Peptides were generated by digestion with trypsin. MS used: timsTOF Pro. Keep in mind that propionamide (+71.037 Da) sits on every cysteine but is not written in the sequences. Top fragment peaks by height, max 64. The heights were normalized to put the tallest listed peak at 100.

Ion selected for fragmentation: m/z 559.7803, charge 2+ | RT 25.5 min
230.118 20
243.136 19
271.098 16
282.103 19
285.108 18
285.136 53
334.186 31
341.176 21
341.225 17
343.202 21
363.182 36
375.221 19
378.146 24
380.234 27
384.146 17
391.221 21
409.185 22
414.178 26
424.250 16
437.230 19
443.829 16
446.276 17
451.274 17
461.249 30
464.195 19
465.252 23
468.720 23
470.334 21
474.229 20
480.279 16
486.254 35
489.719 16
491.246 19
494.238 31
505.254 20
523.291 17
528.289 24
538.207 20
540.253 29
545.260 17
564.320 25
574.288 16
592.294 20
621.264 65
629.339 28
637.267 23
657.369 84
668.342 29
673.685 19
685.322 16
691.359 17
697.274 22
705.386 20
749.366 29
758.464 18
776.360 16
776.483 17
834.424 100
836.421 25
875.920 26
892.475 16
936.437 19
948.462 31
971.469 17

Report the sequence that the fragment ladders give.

The uncharged mass of the precursor at m/z 559.7803 (2+) is 1117.546 Da.

y ions: C-terminus first, starting mass water plus a proton (19.018):
y? 363.182: +344.164 = an unread stretch
y? 491.246: +128.064 = Q
y? 592.294: +101.048 = T
y? 705.386: +113.092 = L/I
y? 834.424: +129.038 = E
y? 971.469: +137.045 = H
Whole peptide (MH+) minus the last y ion: 147.08 = F

Series: b; read from: N-terminus; start: a proton (1.007):
b2 285.136: +284.129 = a gap that may be F + H (this step gives no order)
b3 414.178: +129.042 = E

Sequence with mass gaps: FHELTQ<gap 344.164>. Leu and Ile weigh the same, so both are written L.

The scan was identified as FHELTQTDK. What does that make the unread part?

Gap 344.164 -> TDK (344.170)
Calculated mass 1117.540 Da; observed 1117.546 Da.

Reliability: confident, 99%
Assignments: 834.424 (y7); 285.136 (b2); 363.182 (y3); 414.178 (b3); 592.294 (y5); 705.386 (y6); 491.246 (y4); 971.469 (y8); 574.288 (y5-18)